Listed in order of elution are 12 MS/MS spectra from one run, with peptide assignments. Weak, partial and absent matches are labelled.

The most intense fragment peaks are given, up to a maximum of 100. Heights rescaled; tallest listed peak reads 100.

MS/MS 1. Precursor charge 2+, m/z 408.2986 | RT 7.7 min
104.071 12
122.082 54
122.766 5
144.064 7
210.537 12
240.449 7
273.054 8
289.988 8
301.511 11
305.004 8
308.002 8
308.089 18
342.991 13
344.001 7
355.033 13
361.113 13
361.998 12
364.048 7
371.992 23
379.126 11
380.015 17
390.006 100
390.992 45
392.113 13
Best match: no reliable match

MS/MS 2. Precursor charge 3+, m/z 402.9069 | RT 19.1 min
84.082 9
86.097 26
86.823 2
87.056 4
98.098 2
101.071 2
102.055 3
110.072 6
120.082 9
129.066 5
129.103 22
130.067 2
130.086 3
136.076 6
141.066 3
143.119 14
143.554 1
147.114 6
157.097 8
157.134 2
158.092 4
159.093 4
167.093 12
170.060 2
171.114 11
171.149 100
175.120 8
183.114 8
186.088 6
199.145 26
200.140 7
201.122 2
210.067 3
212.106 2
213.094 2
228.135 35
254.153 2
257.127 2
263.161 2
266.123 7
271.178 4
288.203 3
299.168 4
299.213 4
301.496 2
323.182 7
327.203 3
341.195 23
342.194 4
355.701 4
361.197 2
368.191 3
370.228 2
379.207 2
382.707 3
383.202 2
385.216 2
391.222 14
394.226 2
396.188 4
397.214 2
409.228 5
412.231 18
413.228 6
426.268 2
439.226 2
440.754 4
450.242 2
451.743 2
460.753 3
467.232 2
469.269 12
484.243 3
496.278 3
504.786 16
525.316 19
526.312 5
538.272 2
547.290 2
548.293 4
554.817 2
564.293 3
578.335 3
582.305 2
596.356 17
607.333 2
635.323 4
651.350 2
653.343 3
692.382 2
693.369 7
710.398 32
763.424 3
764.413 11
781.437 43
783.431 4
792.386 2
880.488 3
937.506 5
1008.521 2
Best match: unidentified

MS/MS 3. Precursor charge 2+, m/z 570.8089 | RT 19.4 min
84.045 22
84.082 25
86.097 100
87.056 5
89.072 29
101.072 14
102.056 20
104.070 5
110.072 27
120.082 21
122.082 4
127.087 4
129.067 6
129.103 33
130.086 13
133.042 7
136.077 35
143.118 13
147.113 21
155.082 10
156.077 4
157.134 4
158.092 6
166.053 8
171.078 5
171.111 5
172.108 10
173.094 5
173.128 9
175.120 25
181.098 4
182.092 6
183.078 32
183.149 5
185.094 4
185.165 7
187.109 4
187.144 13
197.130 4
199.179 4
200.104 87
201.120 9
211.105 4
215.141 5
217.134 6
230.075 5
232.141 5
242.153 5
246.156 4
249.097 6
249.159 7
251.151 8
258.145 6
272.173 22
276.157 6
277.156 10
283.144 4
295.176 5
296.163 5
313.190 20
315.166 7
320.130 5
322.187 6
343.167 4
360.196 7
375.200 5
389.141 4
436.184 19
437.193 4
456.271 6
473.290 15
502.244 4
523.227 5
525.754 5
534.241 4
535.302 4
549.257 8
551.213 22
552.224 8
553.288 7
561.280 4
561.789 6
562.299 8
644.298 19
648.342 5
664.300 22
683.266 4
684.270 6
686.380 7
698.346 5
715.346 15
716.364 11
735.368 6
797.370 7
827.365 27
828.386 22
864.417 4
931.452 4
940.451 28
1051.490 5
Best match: QALIAPGDAER, high, 85%
Matched intensity: 34%
Bonds covered: 6 of 10
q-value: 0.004
Identified fragments:
m/z 84.045: imm(E-H2O)
m/z 86.097: imm(L/I)
m/z 101.072: a1
m/z 102.056: imm(E)
m/z 158.092: y1-NH3
m/z 172.108: a2
m/z 175.120: y1
m/z 182.092: b2-H2O
m/z 183.078: b2-NH3
m/z 200.104: b2
m/z 295.176: b3-H2O
m/z 296.163: b3-NH3
m/z 313.190: b3
m/z 375.200: y3
m/z 562.299: precursor-NH3²⁺
m/z 644.298: y6
m/z 715.346: y7
Probably co-isolated: AQLYIDC(cam)EK/2 at m/z 570.28, with y1 147.113, y2 276.157, y4 551.213, y5 664.300, y6 827.365, y7 940.451

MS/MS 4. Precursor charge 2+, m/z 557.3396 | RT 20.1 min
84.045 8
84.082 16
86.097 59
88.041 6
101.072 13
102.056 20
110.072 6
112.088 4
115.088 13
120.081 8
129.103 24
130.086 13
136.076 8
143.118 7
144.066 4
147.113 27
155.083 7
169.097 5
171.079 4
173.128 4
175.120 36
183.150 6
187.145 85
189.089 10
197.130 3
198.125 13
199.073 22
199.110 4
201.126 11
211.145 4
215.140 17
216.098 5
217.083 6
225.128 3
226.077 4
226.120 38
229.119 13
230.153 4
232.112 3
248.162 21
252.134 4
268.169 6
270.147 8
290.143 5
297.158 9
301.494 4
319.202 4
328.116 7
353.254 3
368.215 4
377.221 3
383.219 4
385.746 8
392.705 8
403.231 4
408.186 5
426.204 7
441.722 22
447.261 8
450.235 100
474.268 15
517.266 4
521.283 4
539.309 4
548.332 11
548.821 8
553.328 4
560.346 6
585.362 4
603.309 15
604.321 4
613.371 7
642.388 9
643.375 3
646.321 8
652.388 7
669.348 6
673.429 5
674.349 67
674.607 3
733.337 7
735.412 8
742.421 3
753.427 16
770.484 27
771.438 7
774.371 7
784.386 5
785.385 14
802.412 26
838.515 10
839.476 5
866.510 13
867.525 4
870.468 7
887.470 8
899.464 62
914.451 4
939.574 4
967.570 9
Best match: RPELGVTLTK, low, 45%
Identified fragments:
m/z 84.045: imm(E-H2O)
m/z 84.082: imm(K-NH3)
m/z 86.097: imm(L/I)
m/z 102.056: imm(E)
m/z 112.088: imm(R-NH3)
m/z 129.103: y1-H2O
m/z 130.086: y1-NH3
m/z 147.113: y1
m/z 230.153: y2-H2O
m/z 248.162: y2
m/z 368.215: b7-H2O²⁺
m/z 377.221: b7²⁺
m/z 548.332: precursor-H2O²⁺
m/z 548.821: precursor-NH3²⁺
m/z 652.388: b6
m/z 735.412: b7-H2O
m/z 753.427: b7
m/z 838.515: a8
m/z 866.510: b8
m/z 967.570: b9
Probably co-isolated: TLPQAEALDR/2 at m/z 557.30, with y1 175.120, b2 215.140, y3 403.231, y4 474.268, y5 603.309, y6 674.349, y7 802.412, y8 899.464

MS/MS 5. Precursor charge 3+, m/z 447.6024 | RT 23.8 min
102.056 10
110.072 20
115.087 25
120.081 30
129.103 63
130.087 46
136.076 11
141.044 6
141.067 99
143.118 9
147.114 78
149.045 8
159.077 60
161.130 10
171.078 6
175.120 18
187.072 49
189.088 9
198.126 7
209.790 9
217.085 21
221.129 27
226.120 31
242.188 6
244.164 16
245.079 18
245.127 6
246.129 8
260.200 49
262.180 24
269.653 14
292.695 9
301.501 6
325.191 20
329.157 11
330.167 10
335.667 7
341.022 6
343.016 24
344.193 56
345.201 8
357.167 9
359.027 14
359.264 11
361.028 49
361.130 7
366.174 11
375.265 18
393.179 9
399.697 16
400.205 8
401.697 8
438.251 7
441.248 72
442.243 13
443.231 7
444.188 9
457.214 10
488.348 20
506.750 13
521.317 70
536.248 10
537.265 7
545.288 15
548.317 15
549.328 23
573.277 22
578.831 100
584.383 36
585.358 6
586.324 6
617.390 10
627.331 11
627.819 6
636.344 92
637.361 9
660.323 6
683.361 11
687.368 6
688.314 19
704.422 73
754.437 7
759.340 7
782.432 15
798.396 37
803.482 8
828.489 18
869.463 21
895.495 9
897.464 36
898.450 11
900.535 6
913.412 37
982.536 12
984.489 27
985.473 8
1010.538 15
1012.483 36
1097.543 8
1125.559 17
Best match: (ac)-SSILPFTPPIVK, low, 40%
Identified fragments:
m/z 102.056: a1
m/z 120.081: imm(F)
m/z 129.103: y1-H2O
m/z 130.087: y1-NH3
m/z 147.114: y1
m/z 189.088: a2
m/z 217.085: b2
m/z 330.167: b3
m/z 359.264: y3
m/z 687.368: b6
m/z 982.536: b9

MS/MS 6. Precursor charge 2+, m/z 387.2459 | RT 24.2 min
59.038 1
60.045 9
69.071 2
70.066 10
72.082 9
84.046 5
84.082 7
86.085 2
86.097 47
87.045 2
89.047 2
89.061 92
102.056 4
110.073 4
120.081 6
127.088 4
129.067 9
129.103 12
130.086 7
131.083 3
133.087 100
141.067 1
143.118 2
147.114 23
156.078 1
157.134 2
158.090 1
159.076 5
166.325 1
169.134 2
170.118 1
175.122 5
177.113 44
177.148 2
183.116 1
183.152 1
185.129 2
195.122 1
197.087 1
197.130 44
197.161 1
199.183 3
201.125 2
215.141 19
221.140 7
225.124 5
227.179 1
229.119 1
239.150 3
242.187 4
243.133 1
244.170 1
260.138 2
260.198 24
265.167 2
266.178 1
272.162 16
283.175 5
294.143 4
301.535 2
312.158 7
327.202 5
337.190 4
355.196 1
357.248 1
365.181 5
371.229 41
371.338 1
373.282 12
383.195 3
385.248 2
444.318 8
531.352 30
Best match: EISAILK, moderate, 80%
Identified fragments:
m/z 60.045: imm(S)
m/z 84.046: imm(E-H2O)
m/z 84.082: imm(K-NH3)
m/z 86.097: imm(L/I)
m/z 102.056: a1
m/z 129.103: y1-H2O
m/z 130.086: y1-NH3
m/z 147.114: y1
m/z 215.141: a2
m/z 225.124: b2-H2O
m/z 242.187: y2-H2O
m/z 243.133: b2
m/z 260.198: y2
m/z 266.178: y5²⁺
m/z 272.162: internal ISA
m/z 312.158: b3-H2O
m/z 373.282: y3
m/z 383.195: b4-H2O
m/z 385.248: internal ISAI
m/z 444.318: y4
m/z 531.352: y5

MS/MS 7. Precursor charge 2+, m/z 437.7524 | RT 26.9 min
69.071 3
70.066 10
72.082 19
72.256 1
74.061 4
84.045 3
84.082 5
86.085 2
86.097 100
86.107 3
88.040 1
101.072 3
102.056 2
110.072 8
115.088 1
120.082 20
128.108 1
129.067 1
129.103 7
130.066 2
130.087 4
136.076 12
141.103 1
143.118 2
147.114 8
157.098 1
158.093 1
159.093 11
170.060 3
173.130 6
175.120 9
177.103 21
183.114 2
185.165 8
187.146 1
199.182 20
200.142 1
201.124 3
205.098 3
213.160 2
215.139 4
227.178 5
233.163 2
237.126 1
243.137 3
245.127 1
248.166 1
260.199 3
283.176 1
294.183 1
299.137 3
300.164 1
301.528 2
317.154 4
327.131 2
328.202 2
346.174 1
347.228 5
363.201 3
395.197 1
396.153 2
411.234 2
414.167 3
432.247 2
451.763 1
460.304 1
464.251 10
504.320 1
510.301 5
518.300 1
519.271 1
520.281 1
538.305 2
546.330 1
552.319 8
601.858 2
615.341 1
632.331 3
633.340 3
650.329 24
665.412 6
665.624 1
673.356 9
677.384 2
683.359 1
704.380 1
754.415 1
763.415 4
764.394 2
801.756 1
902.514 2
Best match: TIEVDGIK, very low, 30%
Identified fragments:
m/z 72.082: imm(V)
m/z 74.061: a1
m/z 84.045: imm(E-H2O)
m/z 84.082: imm(K-NH3)
m/z 86.097: imm(L/I)
m/z 88.040: imm(D)
m/z 102.056: imm(E)
m/z 129.103: y1-H2O
m/z 130.087: y1-NH3
m/z 147.114: y1
m/z 187.146: a2
m/z 215.139: b2
m/z 260.199: y2
m/z 432.247: y4

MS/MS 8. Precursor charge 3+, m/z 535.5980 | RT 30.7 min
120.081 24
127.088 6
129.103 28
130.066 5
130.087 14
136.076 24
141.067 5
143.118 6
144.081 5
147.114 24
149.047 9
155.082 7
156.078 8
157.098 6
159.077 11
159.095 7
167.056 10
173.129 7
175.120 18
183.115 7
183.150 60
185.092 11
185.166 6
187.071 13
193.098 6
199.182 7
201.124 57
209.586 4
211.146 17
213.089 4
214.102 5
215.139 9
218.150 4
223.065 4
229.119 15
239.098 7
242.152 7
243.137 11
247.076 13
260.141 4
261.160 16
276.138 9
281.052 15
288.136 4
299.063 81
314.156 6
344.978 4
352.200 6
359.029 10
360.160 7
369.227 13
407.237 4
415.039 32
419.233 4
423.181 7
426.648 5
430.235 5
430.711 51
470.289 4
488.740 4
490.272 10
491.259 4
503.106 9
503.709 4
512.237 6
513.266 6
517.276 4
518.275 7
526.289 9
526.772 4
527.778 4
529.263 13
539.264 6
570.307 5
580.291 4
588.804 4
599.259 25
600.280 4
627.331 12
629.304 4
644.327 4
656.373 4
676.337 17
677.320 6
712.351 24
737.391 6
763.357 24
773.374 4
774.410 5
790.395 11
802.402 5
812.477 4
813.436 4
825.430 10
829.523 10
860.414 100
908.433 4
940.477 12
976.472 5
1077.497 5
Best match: DALEVTWYHAANSK, high, 90%
Matched intensity: 17%
Bonds covered: 9 of 13
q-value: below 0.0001
Identified fragments:
m/z 129.103: y1-H2O
m/z 130.087: y1-NH3
m/z 136.076: imm(Y)
m/z 147.114: y1
m/z 159.077: a2
m/z 159.095: imm(W)
m/z 187.071: b2
m/z 419.233: y4
m/z 488.740: y8²⁺
m/z 490.272: y5
m/z 539.264: y9²⁺
m/z 580.291: y10-NH3²⁺
m/z 588.804: y10²⁺
m/z 627.331: y6
m/z 629.304: b6
m/z 644.327: y11-H2O²⁺
m/z 677.320: b12-H2O²⁺
m/z 773.374: y7-NH3
m/z 790.395: y7
m/z 976.472: y8
m/z 1077.497: y9

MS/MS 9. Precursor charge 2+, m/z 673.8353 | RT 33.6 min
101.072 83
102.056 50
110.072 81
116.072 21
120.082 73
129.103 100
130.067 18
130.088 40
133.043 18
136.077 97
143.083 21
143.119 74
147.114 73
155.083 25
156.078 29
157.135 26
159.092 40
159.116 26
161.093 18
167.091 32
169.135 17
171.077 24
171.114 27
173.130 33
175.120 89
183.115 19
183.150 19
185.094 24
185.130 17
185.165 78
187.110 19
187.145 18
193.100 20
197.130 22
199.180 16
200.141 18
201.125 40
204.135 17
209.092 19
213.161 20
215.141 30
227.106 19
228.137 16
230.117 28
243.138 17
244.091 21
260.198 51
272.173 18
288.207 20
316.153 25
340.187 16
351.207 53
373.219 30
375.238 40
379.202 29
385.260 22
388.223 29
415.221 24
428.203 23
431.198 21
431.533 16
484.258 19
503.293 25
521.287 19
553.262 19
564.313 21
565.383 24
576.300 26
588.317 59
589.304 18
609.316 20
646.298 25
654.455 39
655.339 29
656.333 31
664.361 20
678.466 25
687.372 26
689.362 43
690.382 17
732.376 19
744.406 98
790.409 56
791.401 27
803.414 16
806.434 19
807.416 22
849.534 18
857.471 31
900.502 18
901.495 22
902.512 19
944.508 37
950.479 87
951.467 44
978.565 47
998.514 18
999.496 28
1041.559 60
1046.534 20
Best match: EPGLC(cam)TWQSLR, high, 85%
Matched intensity: 17%
Bonds covered: 8 of 10
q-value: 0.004
Identified fragments:
m/z 101.072: imm(Q)
m/z 102.056: a1
m/z 133.043: imm(C(cam))
m/z 159.092: imm(W)
m/z 175.120: y1
m/z 209.092: b2-H2O
m/z 227.106: b2
m/z 288.207: y2
m/z 375.238: y3
m/z 379.202: b4-H2O
m/z 503.293: y4
m/z 609.316: y10²⁺
m/z 689.362: y5
m/z 790.409: y6
m/z 1046.534: y8-NH3

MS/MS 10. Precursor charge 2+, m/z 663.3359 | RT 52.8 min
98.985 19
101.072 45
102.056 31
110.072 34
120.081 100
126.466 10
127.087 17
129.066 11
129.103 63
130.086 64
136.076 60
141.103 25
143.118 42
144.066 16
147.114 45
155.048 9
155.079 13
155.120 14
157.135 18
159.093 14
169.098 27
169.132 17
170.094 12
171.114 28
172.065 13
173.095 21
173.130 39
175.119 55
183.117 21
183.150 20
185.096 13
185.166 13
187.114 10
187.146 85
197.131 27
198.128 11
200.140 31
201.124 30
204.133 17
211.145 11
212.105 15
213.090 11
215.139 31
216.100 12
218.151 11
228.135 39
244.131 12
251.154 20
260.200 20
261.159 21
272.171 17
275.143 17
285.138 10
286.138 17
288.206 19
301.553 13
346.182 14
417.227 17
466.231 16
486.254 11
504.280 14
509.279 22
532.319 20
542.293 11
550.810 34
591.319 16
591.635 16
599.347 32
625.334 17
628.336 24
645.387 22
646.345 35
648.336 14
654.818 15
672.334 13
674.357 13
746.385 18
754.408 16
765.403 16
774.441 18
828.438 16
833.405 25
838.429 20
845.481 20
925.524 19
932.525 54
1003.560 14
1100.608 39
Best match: unknown

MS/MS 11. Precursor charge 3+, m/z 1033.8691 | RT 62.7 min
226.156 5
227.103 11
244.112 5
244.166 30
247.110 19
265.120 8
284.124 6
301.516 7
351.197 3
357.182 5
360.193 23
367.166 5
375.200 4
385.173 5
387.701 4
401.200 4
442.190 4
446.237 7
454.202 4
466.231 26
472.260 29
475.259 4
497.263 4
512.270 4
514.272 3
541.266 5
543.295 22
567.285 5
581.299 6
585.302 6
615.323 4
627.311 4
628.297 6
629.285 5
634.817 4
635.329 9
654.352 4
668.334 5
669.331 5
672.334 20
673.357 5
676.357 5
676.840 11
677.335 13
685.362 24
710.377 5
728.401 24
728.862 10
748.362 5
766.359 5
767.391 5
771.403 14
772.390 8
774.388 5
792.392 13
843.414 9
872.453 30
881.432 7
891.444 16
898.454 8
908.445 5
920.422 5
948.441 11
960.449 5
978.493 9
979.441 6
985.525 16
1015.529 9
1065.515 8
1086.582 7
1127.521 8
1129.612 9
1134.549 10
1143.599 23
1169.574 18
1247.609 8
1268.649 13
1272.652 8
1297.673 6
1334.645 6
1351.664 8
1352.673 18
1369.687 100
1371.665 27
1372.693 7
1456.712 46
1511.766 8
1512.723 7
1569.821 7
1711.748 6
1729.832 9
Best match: YTLPPGVDPTQVSSSLSPEGTLTVEAPMPK isolated at M+1, high, 90%
Matched intensity: 64%
Bonds covered: 20 of 29
Identified fragments:
m/z 226.156: y2-H2O
m/z 227.103: internal PE
m/z 244.166: y2
m/z 247.110: b2-H2O
m/z 265.120: b2
m/z 284.124: internal PEG
m/z 360.193: b3-H2O
m/z 375.200: y3
m/z 385.173: internal PEGT
m/z 401.200: internal EGTL
m/z 442.190: internal DPTQ
m/z 466.231: internal PPGVD
m/z 472.260: y4
m/z 475.259: b4
m/z 543.295: y5
m/z 672.334: y6
m/z 676.357: y13-H2O²⁺
m/z 676.840: y13-NH3²⁺
m/z 685.362: y13²⁺
m/z 710.377: b7-H2O
m/z 728.401: b7
m/z 728.862: y14²⁺
m/z 771.403: y7
m/z 843.414: b8
m/z 872.453: y8
m/z 985.525: y9
m/z 1086.582: y10
m/z 1143.599: y11
m/z 1169.574: b11
m/z 1268.649: b12
m/z 1272.652: y12
m/z 1352.673: y13-NH3
m/z 1369.687: y13
m/z 1456.712: y14
m/z 1511.766: b15-H2O
m/z 1512.723: b15-NH3
m/z 1569.821: y15
m/z 1729.832: b17

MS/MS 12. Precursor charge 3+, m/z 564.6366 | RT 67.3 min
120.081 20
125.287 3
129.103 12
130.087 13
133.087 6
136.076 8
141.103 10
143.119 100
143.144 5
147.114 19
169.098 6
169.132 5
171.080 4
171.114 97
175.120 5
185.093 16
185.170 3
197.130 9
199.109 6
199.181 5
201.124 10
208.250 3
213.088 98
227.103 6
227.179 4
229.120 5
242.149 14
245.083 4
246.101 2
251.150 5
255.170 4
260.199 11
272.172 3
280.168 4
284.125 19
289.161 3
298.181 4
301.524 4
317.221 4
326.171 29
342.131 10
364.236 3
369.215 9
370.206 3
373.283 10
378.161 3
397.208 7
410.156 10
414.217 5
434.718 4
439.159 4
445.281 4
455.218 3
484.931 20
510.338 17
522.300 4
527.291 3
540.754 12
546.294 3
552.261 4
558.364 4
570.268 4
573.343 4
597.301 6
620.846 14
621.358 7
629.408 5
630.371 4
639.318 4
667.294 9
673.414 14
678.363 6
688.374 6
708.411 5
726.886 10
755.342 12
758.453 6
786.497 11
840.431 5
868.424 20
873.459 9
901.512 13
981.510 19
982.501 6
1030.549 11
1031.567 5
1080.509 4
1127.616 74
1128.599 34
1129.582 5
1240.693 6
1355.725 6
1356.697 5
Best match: unidentified
Seems to contain ions of: GLAPDLPEDLYHLIK/3 at m/z 565.32, with y1 147.114, b2 171.114, b3 242.149, y2 260.199, y3 373.283, y4 510.338, y7 901.512, y9 1127.616, y10 1240.693, y11 1355.725

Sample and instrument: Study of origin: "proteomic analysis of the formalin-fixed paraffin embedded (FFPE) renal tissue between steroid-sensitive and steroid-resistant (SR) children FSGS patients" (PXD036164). Derived from Homo sapiens. Pediatric focal segmental glomerulosclerosis patients were compared by steroid response to find proteins and pathways linked to steroid resistance. Formalin-fixed paraffin-embedded renal biopsies from steroid-sensitive and steroid-resistant patients were profiled by label-free LC-MS/MS proteomics. The protease here was trypsin. Instrument = Q Exactive HF; fragmentation = HCD.